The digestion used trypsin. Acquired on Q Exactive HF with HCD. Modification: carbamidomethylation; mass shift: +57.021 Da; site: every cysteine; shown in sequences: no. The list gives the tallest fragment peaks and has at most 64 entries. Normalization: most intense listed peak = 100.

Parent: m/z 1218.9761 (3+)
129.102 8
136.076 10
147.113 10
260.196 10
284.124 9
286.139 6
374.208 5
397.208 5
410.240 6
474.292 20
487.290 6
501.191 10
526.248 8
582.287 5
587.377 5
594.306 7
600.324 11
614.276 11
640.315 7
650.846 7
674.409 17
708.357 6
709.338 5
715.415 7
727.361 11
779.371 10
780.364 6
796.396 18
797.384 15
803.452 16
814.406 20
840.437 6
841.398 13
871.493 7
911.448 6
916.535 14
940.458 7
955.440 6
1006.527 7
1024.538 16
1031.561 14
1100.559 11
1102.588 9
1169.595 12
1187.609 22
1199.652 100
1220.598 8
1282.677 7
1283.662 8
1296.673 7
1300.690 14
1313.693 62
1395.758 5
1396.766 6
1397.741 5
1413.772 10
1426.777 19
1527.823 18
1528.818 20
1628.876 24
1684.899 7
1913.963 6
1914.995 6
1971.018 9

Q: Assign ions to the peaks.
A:
m/z 147.113: y1 +K
m/z 260.196: y2 +L
m/z 474.292: y4 +DV
m/z 587.377: y5 +I
m/z 674.409: y6 +S
m/z 803.452: y7 +E
m/z 916.535: y8 +I
m/z 1031.561: y9 +D
m/z 1199.652: y11 +PA
m/z 600.324: y11(2+)
m/z 1313.693: y12 +N
m/z 1426.777: y13 +L
m/z 1527.823: y14 +T
m/z 1628.876: y15 +T
m/z 1971.018: y19
m/z 814.406: b9
m/z 1024.538: b11 +PL
m/z 1187.609: b12 +Y
m/z 1300.690: b13 +L
m/z 1413.772: b14 +I
m/z 1684.899: b17 +DGV
m/z 1913.963: b20 +GGD
m/z 129.102: y1-H2O
m/z 1296.673: y12-NH3
m/z 410.240: b5-H2O
m/z 582.287: b7-NH3
m/z 796.396: b9-H2O
m/z 797.384: b9-NH3
m/z 1006.527: b11-H2O
m/z 1169.595: b12-H2O
m/z 1282.677: b13-H2O
m/z 1283.662: b13-NH3
m/z 1395.758: b14-H2O
m/z 284.124: internal PAD
m/z 286.139: internal IDG
m/z 374.208: internal PLY
m/z 397.208: internal PADI
m/z 487.290: internal PLYL
m/z 526.248: internal PADIE
m/z 136.076: immonium Y
m/z 1396.766: b14-H2O iso1
m/z 1528.818: y14 iso1

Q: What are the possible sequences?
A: GLGTVGNSQPLYLIDGVGGDITTLNPADIESIDVLK
Assignment confidence: 99%
Other candidates: n/a

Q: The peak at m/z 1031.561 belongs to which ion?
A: It is y9 at m/z 1031.561: the last 9 residues (DIESIDVLK), charge 1+.

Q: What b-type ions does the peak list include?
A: b9, b11, b12, b13, b14, b17 and b20.

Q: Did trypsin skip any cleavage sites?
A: No site was missed.

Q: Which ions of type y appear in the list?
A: y1, y2, y4, y5, y6, y7, y8, y9, y11, y12, y13, y14, y15 and y19.